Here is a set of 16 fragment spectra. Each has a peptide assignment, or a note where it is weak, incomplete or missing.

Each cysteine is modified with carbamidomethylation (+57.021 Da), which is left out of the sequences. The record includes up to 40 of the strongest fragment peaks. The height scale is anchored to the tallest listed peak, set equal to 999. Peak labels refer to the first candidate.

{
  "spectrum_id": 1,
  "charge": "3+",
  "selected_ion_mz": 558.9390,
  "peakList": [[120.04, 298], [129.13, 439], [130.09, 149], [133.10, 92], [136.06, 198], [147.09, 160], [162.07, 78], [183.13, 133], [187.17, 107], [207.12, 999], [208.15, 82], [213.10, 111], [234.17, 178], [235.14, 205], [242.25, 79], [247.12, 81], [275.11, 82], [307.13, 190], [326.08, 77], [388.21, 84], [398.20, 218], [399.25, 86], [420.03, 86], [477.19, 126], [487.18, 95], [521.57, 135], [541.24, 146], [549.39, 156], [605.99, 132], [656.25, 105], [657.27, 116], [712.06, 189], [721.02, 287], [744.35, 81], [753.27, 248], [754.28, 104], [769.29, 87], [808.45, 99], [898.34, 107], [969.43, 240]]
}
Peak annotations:
* 120.04 = imm(F)
* 129.13 = y(1)-H2O
* 136.06 = imm(Y)
* 147.09 = y(1)
* 207.12 = a(2)
* 235.14 = b(2)
* 307.13 = y(2)
* 477.19 = y(4)
* 549.39 = y(9)^2
* 605.99 = y(10)^2
* 656.25 = y(11)^2
* 721.02 = y(12)^2
* 769.29 = y(6)
* 898.34 = y(7)
* 969.43 = y(8)
Best candidate: SFETLKAEYEGLCK (prob. 0.99)
Chemical formula: C74H115N17O25S; Observed mass: 1673.795 Da

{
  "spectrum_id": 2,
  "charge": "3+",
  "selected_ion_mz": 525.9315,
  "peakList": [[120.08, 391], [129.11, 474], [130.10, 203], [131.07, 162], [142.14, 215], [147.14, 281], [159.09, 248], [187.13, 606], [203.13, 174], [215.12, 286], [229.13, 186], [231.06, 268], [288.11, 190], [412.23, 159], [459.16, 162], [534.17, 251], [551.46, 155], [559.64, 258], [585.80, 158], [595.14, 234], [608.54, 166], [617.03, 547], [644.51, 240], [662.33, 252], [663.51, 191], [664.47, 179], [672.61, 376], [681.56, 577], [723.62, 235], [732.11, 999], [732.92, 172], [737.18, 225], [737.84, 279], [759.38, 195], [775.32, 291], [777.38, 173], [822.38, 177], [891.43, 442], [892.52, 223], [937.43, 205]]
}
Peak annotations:
* 129.11 = y(1)-H2O
* 147.14 = y(1)
* 187.13 = a(2)
* 215.12 = b(2)
* 534.17 = y(4)
* 559.64 = y(9)^2
* 617.03 = y(10)^2
* 662.33 = y(5)
* 681.56 = y(11)^2
* 732.11 = y(12)^2
* 759.38 = y(6)-H2O
* 777.38 = y(6)
* 891.43 = y(7)
* 892.52 = y(7) iso1
Best candidate: ITENNINDKNCLK (prob. 0.99)
Chemical formula: C64H110N20O24S; Observed mass: 1574.773 Da

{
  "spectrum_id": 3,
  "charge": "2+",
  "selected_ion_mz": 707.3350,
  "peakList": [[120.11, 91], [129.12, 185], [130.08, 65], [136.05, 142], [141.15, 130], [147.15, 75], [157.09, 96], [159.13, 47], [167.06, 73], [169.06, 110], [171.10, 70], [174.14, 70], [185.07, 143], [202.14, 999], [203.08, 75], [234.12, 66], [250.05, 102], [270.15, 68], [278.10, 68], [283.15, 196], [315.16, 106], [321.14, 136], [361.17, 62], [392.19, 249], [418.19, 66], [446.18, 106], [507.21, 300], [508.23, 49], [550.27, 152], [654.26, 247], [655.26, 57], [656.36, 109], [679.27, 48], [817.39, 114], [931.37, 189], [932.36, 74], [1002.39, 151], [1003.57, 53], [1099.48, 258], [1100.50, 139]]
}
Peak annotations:
* 120.11 = imm(F)
* 129.12 = y(1)-H2O
* 136.05 = imm(Y)
* 147.15 = y(1)
* 174.14 = a(2)
* 185.07 = b(2)-NH3
* 202.14 = b(2)
* 234.12 = y(2)
* 315.16 = b(3)
* 321.14 = y(3)
* 392.19 = y(4)
* 507.21 = y(5)
* 508.23 = y(5) iso1
* 550.27 = y(10)^2
* 654.26 = y(6)
* 655.26 = y(6) iso1
* 817.39 = y(7)
* 931.37 = y(8)
* 932.36 = y(8) iso1
* 1002.39 = y(9)
* 1003.57 = y(9) iso1
* 1099.48 = y(10)
* 1100.50 = y(10) iso1
Best candidate: SNLPANYFN[+0.9840]ASSK (prob. 0.99)
Chemical formula: C62H92N16O22; Observed mass: 1412.655 Da

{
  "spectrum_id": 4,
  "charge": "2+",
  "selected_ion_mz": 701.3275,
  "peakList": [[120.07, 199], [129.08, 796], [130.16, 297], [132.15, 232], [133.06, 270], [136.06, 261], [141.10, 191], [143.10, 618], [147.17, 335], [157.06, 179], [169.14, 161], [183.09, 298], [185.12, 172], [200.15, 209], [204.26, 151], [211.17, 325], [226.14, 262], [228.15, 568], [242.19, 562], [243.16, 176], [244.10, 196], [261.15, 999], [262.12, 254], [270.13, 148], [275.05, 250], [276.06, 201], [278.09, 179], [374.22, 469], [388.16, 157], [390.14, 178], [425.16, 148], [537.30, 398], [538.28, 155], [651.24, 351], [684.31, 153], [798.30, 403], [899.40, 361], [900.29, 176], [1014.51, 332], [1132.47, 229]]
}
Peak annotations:
* 120.07 = imm(F)
* 129.08 = y(1)-H2O
* 136.06 = imm(Y)
* 147.17 = y(1)
* 200.15 = a(2)
* 211.17 = b(2)-NH3
* 228.15 = b(2)
* 244.10 = y(2)-NH3
* 261.15 = y(2)
* 374.22 = y(3)
* 388.16 = b(3)
* 537.30 = y(4)
* 538.28 = y(4) iso1
* 651.24 = y(5)
* 798.30 = y(6)
* 899.40 = y(7)
* 900.29 = y(7) iso1
* 1014.51 = y(8)
Best candidate: INCDTFNYINK (prob. 0.99)
Chemical formula: C61H92N16O20S; Observed mass: 1400.640 Da

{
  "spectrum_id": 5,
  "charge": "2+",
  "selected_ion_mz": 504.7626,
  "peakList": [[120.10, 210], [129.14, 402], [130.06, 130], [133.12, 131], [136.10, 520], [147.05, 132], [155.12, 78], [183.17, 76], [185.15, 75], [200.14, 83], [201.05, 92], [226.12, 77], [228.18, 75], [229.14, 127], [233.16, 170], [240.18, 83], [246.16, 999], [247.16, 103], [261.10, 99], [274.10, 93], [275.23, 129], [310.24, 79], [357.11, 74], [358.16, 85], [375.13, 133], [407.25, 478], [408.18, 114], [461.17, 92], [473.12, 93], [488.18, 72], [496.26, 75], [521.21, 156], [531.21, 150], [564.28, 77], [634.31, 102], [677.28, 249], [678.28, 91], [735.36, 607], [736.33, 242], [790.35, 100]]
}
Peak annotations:
* 129.14 = y(1)-H2O
* 133.12 = a(1)
* 136.10 = imm(Y)
* 147.05 = y(1)
* 246.16 = a(2)
* 261.10 = y(4)^2
* 274.10 = b(2)
* 310.24 = y(2)
* 357.11 = b(3)-H2O
* 375.13 = b(3)
* 407.25 = y(3)
* 408.18 = y(3) iso1
* 488.18 = b(4)
* 521.21 = y(4)
* 634.31 = y(5)
* 735.36 = y(6)
* 736.33 = y(6) iso1
Best candidate: CITLNPYK (prob. 0.99)
Chemical formula: C45H73N11O13S; Observed mass: 1007.511 Da

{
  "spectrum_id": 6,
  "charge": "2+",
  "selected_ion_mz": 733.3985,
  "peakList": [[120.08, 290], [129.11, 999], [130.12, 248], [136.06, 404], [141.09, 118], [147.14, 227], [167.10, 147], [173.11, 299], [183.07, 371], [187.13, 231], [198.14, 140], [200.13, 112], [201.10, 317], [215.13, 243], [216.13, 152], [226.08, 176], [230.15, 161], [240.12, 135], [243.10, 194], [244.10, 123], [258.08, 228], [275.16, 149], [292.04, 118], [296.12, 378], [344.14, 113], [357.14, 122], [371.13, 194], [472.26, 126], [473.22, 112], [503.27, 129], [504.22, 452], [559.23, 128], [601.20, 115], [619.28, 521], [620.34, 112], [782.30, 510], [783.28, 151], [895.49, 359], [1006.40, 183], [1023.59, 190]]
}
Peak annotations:
* 129.11 = y(1)-H2O
* 136.06 = imm(Y)
* 147.14 = y(1)
* 173.11 = a(2)
* 183.07 = b(2)-H2O
* 201.10 = b(2)
* 258.08 = y(2)-NH3
* 275.16 = y(2)
* 296.12 = b(3)-H2O
* 503.27 = y(9)-H2O^2
* 504.22 = y(5)
* 619.28 = y(6)
* 620.34 = y(6) iso1
* 782.30 = y(7)
* 783.28 = y(7) iso1
* 895.49 = y(8)
* 1023.59 = y(9)
Best candidate: VTLEQLYN[+0.9840]GATKK (prob. 0.99)
Chemical formula: C65H108N16O22; Observed mass: 1464.782 Da

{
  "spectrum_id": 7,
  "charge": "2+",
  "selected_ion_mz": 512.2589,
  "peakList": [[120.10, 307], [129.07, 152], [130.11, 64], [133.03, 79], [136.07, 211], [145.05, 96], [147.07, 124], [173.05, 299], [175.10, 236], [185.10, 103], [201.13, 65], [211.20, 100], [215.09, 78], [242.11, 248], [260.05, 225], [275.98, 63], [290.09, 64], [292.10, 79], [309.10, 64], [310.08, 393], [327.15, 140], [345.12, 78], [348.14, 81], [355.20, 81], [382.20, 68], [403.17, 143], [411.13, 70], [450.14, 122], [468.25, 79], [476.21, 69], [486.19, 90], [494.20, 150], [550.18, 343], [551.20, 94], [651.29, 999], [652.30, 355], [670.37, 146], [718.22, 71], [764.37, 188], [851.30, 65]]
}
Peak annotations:
* 120.10 = imm(F)
* 145.05 = a(2)
* 173.05 = b(2)
* 175.10 = y(1)
* 242.11 = b(3)-H2O
* 260.05 = b(3)
* 290.09 = y(2)
* 345.12 = a(4)
* 355.20 = b(4)-H2O
* 403.17 = y(3)
* 550.18 = y(4)
* 551.20 = y(4) iso1
* 651.29 = y(5)
* 652.30 = y(5) iso1
* 764.37 = y(6)
* 851.30 = y(7)
Best candidate: N[+0.9840]GSITFLDR (prob. 0.99)
Chemical formula: C44H70N12O16; Observed mass: 1022.503 Da

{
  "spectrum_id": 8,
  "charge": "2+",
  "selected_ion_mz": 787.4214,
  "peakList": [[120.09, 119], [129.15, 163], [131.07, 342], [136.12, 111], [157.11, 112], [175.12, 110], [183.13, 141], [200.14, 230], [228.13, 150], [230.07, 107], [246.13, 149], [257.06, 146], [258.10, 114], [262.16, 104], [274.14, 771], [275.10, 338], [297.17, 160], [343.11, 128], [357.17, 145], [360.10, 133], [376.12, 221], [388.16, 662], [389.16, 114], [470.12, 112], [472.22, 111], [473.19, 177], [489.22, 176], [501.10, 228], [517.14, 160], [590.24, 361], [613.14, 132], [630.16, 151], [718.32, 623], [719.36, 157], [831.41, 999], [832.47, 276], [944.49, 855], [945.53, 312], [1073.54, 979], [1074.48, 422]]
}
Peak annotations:
* 157.11 = y(1)-H2O
* 175.12 = y(1)
* 246.13 = a(2)
* 257.06 = b(2)-NH3
* 262.16 = y(2)
* 274.14 = b(2)
* 360.10 = a(3)
* 376.12 = y(3)
* 388.16 = b(3)
* 389.16 = b(3) iso1
* 472.22 = y(4)-NH3
* 473.19 = a(4)
* 489.22 = y(4)
* 501.10 = b(4)
* 590.24 = y(5)
* 613.14 = b(5)-NH3
* 630.16 = b(5)
* 718.32 = y(6)
* 719.36 = y(6) iso1
* 831.41 = y(7)
* 832.47 = y(7) iso1
* 944.49 = y(8)
* 945.53 = y(8) iso1
* 1073.54 = y(9)
* 1074.48 = y(9) iso1
Best candidate: LCNIEIIQTINSR (prob. 0.99)
Chemical formula: C66H116N20O22S; Observed mass: 1572.828 Da

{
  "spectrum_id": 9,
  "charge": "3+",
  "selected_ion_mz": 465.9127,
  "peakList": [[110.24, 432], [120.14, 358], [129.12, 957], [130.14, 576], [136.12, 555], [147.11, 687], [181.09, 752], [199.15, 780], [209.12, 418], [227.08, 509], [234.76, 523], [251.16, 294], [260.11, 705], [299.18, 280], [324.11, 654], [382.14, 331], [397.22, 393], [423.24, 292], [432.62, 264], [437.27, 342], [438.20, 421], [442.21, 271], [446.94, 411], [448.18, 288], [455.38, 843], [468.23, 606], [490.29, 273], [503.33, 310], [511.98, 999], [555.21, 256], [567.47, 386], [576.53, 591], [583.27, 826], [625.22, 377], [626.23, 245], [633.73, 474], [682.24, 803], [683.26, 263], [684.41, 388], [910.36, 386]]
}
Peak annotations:
* 147.11 = y(1)
* 260.11 = y(2)
* 397.22 = y(3)
* 468.23 = b(4)-H2O
* 576.53 = y(10)^2
* 625.22 = b(11)^2
* 626.23 = y(5)
* 910.36 = y(8)
Best candidate: N[+0.9840]EKINLGNDHIK (prob. 0.90); else NEKIN[+0.9840]LGNDHIK (prob. 0.05)
The fragments leave the site open.
Chemical formula: C59H98N18O21; Observed mass: 1394.716 Da

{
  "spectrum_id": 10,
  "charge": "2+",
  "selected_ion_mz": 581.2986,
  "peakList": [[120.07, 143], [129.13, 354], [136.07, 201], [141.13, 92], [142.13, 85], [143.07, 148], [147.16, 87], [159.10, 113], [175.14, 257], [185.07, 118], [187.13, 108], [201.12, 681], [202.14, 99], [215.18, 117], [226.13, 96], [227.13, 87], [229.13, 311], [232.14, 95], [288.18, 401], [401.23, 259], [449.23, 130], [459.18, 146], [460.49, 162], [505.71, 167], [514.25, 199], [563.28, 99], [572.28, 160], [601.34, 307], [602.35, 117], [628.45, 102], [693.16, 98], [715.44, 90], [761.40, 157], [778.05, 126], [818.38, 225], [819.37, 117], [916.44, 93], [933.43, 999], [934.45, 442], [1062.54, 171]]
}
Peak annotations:
* 175.14 = y(1)
* 201.12 = a(2)
* 229.13 = b(2)
* 288.18 = y(2)
* 401.23 = y(3) or b(4)
* 514.25 = y(4)
* 572.28 = p-H2O^2
* 601.34 = y(5)
* 602.35 = y(5) iso1
* 761.40 = y(6)
* 818.38 = y(7)
* 819.37 = y(7) iso1
* 916.44 = y(8)-NH3
* 933.43 = y(8)
* 934.45 = y(8) iso1
* 1062.54 = y(9)
Best candidate: VEN[+0.9840]GCSLLIR (prob. 0.99)
Chemical formula: C48H84N14O17S; Observed mass: 1160.583 Da

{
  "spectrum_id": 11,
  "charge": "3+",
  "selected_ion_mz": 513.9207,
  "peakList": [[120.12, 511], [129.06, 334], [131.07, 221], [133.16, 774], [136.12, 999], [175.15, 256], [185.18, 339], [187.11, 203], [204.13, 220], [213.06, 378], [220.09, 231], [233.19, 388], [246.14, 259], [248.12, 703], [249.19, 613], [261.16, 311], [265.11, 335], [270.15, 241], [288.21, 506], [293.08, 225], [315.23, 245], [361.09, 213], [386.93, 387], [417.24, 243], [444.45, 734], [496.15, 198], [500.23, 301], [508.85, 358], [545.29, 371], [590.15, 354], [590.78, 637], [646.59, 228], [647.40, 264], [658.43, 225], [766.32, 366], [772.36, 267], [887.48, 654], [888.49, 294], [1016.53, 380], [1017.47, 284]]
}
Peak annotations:
* 136.12 = imm(Y)
* 175.15 = y(1)
* 220.09 = a(2)
* 248.12 = b(2)
* 270.15 = y(2)-H2O
* 288.21 = y(2)
* 361.09 = b(3)
* 386.93 = y(6)^2
* 417.24 = y(3)
* 444.45 = y(7)^2
* 496.15 = a(4)
* 508.85 = y(8)^2
* 545.29 = y(4)
* 590.78 = y(9)^2
* 646.59 = y(10)^2
* 658.43 = y(5)
* 772.36 = y(6)
* 887.48 = y(7)
* 888.49 = y(7) iso1
* 1016.53 = y(8)
* 1017.47 = y(8) iso1
Best candidate: SCIYEN[+0.9840]NIKEIR (prob. 0.95); else SCIYENN[+0.9840]IKEIR (prob. 0.05)
The fragments leave the site open.
Chemical formula: C65H106N18O23S; Observed mass: 1538.740 Da

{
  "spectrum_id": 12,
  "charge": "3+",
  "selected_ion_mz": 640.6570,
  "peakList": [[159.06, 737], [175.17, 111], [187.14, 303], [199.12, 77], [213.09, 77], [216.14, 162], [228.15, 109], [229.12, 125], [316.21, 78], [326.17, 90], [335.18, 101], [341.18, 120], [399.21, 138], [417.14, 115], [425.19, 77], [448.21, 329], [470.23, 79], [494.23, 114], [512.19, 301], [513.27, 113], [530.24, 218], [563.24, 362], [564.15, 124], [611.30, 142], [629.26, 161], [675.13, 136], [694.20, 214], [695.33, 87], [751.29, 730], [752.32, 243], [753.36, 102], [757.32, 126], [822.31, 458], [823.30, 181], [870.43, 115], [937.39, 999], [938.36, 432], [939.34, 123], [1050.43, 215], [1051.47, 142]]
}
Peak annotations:
* 159.06 = a(2)
* 175.17 = y(1)
* 187.14 = b(2)
* 316.21 = b(3)
* 335.18 = y(2)
* 399.21 = b(4)-H2O
* 417.14 = b(4)
* 448.21 = y(3)
* 512.19 = b(5)-H2O
* 513.27 = b(5)-H2O iso1
* 530.24 = b(5)
* 563.24 = y(4)
* 564.15 = y(4) iso1
* 611.30 = b(6)-H2O
* 629.26 = b(6)
* 694.20 = y(5)
* 695.33 = y(5) iso1
* 751.29 = y(6)
* 757.32 = b(7)
* 822.31 = y(7)
* 823.30 = y(7) iso1
* 870.43 = b(8)
* 937.39 = y(8)
* 938.36 = y(8) iso1
* 1050.43 = y(9)
* 1051.47 = y(9) iso1
Best candidate: SVETLVQLIDAGMDICR (prob. 0.99)
Chemical formula: C80H138N22O28S2; Observed mass: 1918.949 Da

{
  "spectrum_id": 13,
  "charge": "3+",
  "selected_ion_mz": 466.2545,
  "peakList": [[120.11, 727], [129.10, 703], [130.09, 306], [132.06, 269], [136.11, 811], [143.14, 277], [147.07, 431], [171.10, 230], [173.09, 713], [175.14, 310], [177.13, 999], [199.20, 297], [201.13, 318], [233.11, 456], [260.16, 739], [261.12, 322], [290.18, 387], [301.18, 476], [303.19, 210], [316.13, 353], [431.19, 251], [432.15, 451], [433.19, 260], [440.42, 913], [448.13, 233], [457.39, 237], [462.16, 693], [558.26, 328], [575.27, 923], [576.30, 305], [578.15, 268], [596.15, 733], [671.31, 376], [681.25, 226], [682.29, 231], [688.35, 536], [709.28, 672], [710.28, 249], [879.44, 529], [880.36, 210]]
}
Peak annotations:
* 136.11 = imm(Y)
* 147.07 = y(1)
* 260.16 = y(2)
* 462.16 = y(4)
* 575.27 = y(5)
* 576.30 = y(5) iso1
* 578.15 = b(5)-H2O
* 596.15 = b(5)
* 681.25 = a(6)
* 688.35 = y(6)
* 709.28 = b(6)
* 710.28 = b(6) iso1
Best candidate: KGCSYLLLSDLK (prob. 0.99)
Chemical formula: C62H105N15O19S; Observed mass: 1395.742 Da

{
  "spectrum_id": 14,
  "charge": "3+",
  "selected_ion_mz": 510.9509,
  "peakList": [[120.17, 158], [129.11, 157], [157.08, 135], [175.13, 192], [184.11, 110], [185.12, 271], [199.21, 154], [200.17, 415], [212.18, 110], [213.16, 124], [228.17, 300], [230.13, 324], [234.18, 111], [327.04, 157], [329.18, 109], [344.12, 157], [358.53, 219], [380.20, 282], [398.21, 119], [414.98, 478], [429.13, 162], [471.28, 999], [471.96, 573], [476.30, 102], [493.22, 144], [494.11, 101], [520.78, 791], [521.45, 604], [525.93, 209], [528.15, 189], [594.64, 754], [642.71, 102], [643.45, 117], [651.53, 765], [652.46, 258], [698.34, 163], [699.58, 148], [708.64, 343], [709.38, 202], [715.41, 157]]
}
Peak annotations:
* 120.17 = imm(F)
* 157.08 = y(1)-H2O
* 175.13 = y(1)
* 213.16 = b(2)-NH3
* 230.13 = b(2)
* 327.04 = b(3)-NH3
* 344.12 = b(3)
* 358.53 = y(6)^2
* 414.98 = y(7)^2
* 471.28 = y(8)^2
* 520.78 = y(9)^2
* 594.64 = y(10)^2
* 651.53 = y(11)^2
* 708.64 = y(12)^2
* 715.41 = y(6)
Best candidate: N[+0.9840]NNFVIISSPLRR (prob. 0.60); else NN[+0.9840]NFVIISSPLRR (prob. 0.40)
The fragments leave the site open.
Observed mass: 1529.831 Da

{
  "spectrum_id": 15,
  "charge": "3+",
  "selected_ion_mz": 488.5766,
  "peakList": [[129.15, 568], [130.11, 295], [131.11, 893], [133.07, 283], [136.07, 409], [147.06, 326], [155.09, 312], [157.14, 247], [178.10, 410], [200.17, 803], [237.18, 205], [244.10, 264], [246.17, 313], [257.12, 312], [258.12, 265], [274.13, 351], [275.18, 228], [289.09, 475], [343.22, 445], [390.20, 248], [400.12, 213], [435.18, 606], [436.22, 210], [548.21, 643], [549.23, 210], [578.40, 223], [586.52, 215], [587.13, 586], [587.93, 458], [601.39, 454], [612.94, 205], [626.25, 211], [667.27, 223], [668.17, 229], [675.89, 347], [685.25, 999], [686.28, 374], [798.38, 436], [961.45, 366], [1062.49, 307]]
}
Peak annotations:
* 136.07 = imm(Y)
* 147.06 = y(1)
* 246.17 = a(2)
* 257.12 = y(2)-H2O
* 274.13 = b(2)
* 275.18 = y(2)
* 343.22 = y(5)^2
* 390.20 = b(6)^2
* 400.12 = y(6)^2
* 435.18 = y(3)
* 436.22 = y(3) iso1
* 548.21 = y(4)
* 549.23 = y(4) iso1
* 675.89 = y(10)^2
* 685.25 = y(5)
* 686.28 = y(5) iso1
* 798.38 = y(6)
* 961.45 = y(7)
* 1062.49 = y(8)
Best candidate: LCQTYIHLCQK (prob. 0.99)
Chemical formula: C63H102N18O18S2; Protein match: High molecular weight rhoptry protein 2 (RhopH2, A0A509AKZ5); Residues: 219-229; Observed mass: 1462.708 Da

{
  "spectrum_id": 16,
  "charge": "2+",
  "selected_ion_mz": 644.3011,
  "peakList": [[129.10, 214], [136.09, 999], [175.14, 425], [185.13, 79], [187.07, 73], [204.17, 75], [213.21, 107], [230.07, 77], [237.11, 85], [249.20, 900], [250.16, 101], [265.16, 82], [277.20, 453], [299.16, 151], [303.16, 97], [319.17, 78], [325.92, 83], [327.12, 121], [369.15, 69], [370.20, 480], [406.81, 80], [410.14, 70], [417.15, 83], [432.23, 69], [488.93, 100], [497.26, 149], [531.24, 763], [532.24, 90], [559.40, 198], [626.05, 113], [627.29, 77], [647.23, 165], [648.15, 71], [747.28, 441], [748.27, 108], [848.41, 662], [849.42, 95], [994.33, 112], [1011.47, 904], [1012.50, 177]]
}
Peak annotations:
* 136.09 = imm(Y)
* 175.14 = y(1)
* 249.20 = a(2)
* 277.20 = b(2)
* 303.16 = y(2)
* 417.15 = y(3)
* 497.26 = y(8)-H2O^2
* 531.24 = y(4)
* 532.24 = y(4) iso1
* 747.28 = y(6)
* 748.27 = y(6) iso1
* 848.41 = y(7)
* 849.42 = y(7) iso1
* 1011.47 = y(8)
* 1012.50 = y(8) iso1
Best candidate: IYYTTN[+0.9840]NNQR (prob. 0.80); else IYYTTNN[+0.9840]NQR (prob. 0.15)
The fragments leave the site open.
Observed mass: 1286.588 Da

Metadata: The sample was obtained from Plasmodium berghei anka. Low-resolution MS/MS; allow 0.5 m/z on fragment masses.